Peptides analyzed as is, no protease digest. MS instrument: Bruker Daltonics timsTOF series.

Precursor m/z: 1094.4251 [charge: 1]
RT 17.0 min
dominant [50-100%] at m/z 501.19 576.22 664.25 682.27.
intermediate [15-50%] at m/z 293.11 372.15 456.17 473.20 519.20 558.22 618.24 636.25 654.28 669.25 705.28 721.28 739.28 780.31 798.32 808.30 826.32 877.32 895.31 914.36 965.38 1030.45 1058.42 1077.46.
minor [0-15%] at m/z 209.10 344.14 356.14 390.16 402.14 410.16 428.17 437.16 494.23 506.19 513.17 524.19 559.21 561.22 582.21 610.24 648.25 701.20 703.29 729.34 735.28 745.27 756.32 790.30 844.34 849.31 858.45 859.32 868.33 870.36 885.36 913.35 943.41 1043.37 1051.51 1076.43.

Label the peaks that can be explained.
356.14 → y3 +SSY
576.22 → y5 +YG
868.33 → y7 +YE
965.38 → y8 +P
390.16 → b3 +EPY
519.20 → b4 +E
682.27 → b5 +Y
739.28 → b6 +G
826.32 → b7 +S
913.35 → b8 +S
558.22 → y5-H2O
501.19 → b4-H2O
664.25 → b5-H2O
721.28 → b6-H2O
808.30 → b7-H2O
654.28 → a5
798.32 → a7
885.36 → a8
1076.43 → precursor-H2O
293.11 → internal YE
437.16 → internal EYGS
456.17 → internal YEY
610.24 → internal PYEYG

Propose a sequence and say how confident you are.
EPYEYGSSY (99%)

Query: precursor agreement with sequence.
Error in ppm: -5.7 (calculated m/z 1094.4313).

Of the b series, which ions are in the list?
b3, b4, b5, b6, b7 and b8.

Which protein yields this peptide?
Paternally-expressed gene 3 protein (PEG3, Q9GZU2), residues 1307 to 1315.

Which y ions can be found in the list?
y3, y5, y7 and y8.